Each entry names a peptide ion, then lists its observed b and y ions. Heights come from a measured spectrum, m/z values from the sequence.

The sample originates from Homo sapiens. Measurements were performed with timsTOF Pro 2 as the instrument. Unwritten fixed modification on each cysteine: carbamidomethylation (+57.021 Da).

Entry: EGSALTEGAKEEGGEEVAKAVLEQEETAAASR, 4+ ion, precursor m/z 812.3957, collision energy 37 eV
(274.103,27) "b_3+"
(333.188,53) "y_3+"
(345.140,23) "b_4+"
(353.180,26) "y_7++"
(404.225,46) "y_4+"
(417.701,24) "y_8++"
(458.225,65) "b_5+"
(472.738,26) "b_10++"
(475.262,70) "y_5+"
(481.731,8) "y_9++"
(537.259,24) "b_11++"
(559.272,25) "b_6+"
(576.310,100) "y_6+"
(601.780,22) "b_12++"
(630.291,22) "b_13++"
(658.802,34) "b_14++"
(688.315,25) "b_7+"
(705.353,96) "y_7+"
(723.323,19) "b_15++"
(745.336,16) "b_8+"
(751.894,25) "y_14++"
(787.413,55) "y_15++"
(787.844,13) "b_16++"
(816.373,16) "b_9+"
(834.395,26) "y_8+"
(836.947,26) "y_16++"
(837.379,15) "b_17++"
(872.897,11) "b_18++"
(901.468,27) "y_17++"
(944.468,14) "b_10+"
(962.454,18) "y_9+"
(972.463,23) "b_20++"
(994.500,19) "y_19++"
(1021.997,12) "b_21++"
(1023.011,43) "y_20++"
(1078.540,30) "b_22++"
(1087.532,4) "y_21++"
(1091.496,19) "y_10+"
(1143.061,15) "b_23++"
(1152.053,19) "y_22++"
(1202.554,4) "b_12+"
(1204.580,18) "y_11+"
(1207.090,9) "b_24++"
(1216.101,4) "y_23++"
(1271.611,17) "b_25++"
(1303.649,8) "y_12+"
(1316.596,21) "b_14+"
(1344.652,26) "y_26++"
(1374.686,23) "y_13+"
(1502.781,19) "y_14+"

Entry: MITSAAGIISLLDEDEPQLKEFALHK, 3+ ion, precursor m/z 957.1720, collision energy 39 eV
(245.132,71) "b_2+"
(744.404,42) "y_6+"
(745.391,26) "b_8+"
(1063.062,60) "y_18++"
(1148.115,55) "y_20++"
(1219.152,69) "y_22++"
(1262.668,100) "y_23++"

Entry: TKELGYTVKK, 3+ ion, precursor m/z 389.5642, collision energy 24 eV
(275.208,49) "y_2+"
(346.684,59) "b_6++"
(374.276,82) "y_3+"
(469.271,41) "y_8++"
(475.324,48) "y_4+"
(529.298,66) "b_5+"
(533.319,75) "y_9++"
(638.387,41) "y_5+"
(692.361,19) "b_6+"
(695.409,100) "y_6+"
(793.409,59) "b_7+"
(808.493,30) "y_7+"